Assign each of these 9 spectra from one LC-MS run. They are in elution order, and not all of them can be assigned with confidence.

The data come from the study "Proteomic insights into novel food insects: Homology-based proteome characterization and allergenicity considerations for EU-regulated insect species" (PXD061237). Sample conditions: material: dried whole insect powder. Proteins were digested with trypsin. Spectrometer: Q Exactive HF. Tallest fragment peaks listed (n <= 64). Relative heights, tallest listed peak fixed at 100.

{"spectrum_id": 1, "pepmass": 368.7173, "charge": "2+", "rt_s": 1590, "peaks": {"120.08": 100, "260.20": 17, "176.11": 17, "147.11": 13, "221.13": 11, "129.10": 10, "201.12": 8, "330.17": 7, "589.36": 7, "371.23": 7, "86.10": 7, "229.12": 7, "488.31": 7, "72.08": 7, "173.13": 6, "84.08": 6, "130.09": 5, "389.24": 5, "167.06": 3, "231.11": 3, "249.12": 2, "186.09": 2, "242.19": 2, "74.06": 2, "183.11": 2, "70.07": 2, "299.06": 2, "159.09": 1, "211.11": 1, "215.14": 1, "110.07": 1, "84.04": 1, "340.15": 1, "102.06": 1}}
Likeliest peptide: no reliable match

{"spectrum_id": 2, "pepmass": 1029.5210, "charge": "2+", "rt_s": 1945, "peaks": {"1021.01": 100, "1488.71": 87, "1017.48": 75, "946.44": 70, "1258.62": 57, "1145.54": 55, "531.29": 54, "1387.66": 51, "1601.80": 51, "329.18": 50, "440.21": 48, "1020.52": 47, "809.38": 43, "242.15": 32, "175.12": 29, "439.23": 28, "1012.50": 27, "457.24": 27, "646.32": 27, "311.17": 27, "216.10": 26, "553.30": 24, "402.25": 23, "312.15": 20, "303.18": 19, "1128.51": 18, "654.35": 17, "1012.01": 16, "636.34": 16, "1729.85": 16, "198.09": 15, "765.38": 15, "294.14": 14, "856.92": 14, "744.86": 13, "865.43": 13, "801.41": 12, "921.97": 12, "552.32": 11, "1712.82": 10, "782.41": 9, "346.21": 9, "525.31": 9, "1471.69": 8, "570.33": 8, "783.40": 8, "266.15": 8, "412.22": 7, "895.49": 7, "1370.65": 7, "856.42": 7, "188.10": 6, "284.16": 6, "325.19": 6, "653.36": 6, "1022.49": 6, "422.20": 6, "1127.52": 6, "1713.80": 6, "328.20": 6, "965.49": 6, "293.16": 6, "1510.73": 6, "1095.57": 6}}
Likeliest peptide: unassigned

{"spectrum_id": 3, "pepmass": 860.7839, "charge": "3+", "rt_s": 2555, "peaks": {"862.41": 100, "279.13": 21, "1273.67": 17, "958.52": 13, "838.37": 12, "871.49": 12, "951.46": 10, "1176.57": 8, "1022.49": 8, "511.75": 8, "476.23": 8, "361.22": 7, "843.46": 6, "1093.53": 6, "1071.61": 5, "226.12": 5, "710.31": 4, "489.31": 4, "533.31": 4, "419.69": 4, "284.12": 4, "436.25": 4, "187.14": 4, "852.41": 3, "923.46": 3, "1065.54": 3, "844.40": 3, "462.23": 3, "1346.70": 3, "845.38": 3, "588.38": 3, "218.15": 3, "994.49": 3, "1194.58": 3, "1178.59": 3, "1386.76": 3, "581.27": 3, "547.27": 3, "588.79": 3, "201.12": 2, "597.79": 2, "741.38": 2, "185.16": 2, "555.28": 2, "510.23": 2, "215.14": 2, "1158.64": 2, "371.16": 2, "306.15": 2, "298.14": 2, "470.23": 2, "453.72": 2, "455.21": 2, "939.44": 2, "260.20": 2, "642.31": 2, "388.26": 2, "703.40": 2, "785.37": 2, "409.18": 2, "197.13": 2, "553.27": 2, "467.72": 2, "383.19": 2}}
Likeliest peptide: no confident match

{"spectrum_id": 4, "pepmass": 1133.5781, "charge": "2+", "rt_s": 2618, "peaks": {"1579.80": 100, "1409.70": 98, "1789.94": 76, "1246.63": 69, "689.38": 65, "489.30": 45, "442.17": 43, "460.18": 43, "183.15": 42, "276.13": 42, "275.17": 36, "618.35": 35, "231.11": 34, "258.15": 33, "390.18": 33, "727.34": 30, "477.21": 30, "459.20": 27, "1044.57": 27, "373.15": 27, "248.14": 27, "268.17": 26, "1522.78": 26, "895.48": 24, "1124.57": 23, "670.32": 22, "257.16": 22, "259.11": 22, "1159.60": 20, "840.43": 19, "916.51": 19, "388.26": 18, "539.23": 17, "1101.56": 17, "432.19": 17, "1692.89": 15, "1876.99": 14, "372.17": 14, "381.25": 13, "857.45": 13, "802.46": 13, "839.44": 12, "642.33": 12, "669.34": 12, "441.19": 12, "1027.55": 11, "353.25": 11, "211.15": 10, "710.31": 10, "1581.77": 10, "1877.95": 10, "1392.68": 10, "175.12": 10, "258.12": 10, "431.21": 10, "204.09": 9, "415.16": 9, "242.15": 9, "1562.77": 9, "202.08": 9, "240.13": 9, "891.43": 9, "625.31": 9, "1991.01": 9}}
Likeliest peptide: no peptide assigned

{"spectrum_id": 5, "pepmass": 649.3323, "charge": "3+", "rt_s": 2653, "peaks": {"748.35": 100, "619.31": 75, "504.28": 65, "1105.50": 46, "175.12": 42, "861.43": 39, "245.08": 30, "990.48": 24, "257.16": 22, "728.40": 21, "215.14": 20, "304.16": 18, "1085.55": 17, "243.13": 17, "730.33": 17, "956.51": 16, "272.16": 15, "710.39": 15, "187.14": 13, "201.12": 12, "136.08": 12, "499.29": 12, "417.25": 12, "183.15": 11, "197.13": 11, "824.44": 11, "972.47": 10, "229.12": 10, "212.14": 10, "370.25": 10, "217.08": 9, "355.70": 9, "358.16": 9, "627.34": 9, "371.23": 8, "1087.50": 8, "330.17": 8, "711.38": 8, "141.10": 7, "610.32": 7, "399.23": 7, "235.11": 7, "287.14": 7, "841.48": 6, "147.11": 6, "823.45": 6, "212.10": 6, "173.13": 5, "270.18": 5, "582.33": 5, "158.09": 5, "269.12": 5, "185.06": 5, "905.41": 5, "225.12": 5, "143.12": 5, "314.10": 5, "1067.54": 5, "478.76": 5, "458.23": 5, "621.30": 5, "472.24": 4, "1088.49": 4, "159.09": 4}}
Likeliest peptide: DEKRNSILM(ox)DPSGKPSR, probability 0.35
Interpreted peaks: 175.12 = y(1); 728.40 = y(7); 990.48 = y(9); 245.08 = b(2); 730.33 = b(6); 956.51 = b(8); 478.76 = b(8)^2; 158.09 = y(1)-NH3; 710.39 = y(7)-H2O; 711.38 = y(7)-NH3; 355.70 = y(7)-H2O^2; 972.47 = y(9)-H2O; 1085.55 = b(9)-H2O; 217.08 = a(2)

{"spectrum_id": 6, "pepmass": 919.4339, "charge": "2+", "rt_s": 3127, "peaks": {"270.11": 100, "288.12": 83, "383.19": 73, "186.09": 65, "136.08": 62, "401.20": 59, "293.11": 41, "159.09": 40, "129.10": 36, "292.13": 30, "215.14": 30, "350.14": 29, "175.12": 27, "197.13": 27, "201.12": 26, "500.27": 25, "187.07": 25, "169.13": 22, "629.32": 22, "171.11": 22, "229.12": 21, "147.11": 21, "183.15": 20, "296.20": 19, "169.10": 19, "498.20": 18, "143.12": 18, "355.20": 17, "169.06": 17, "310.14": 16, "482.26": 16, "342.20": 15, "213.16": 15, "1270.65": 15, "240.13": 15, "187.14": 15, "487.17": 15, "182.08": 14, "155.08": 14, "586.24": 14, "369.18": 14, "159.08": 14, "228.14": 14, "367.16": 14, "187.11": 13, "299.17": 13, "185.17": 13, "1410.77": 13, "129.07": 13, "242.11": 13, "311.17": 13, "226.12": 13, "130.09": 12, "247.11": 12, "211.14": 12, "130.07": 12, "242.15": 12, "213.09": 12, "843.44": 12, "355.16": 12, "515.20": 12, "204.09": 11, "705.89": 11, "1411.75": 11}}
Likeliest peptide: unidentified

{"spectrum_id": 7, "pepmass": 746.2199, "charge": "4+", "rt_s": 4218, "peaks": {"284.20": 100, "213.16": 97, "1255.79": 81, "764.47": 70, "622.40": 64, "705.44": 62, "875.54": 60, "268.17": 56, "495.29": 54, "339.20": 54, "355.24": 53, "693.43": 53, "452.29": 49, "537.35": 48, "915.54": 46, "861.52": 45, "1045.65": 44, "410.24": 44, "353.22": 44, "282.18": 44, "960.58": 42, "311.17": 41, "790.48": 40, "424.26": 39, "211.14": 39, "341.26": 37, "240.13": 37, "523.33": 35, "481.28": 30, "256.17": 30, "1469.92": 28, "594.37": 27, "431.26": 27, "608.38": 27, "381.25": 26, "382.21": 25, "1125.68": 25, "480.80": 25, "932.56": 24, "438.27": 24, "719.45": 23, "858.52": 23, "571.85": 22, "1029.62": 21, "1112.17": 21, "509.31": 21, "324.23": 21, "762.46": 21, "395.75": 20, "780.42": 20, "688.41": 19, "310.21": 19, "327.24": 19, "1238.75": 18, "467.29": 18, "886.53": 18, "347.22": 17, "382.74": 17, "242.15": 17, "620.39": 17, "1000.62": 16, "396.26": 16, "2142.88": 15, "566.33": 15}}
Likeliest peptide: no reliable match

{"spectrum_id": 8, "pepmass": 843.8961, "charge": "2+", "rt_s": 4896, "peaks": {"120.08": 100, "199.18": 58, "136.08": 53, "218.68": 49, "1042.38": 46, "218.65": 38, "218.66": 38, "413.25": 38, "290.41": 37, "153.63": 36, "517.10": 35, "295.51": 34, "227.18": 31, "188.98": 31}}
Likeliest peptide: not identified

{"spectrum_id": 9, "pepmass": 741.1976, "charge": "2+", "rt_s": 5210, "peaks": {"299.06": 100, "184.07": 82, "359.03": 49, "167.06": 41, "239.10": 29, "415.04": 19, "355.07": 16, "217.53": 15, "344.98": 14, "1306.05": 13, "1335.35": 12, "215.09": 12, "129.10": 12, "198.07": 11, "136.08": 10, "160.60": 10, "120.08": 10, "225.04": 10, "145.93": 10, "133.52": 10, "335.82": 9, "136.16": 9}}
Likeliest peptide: no peptide assigned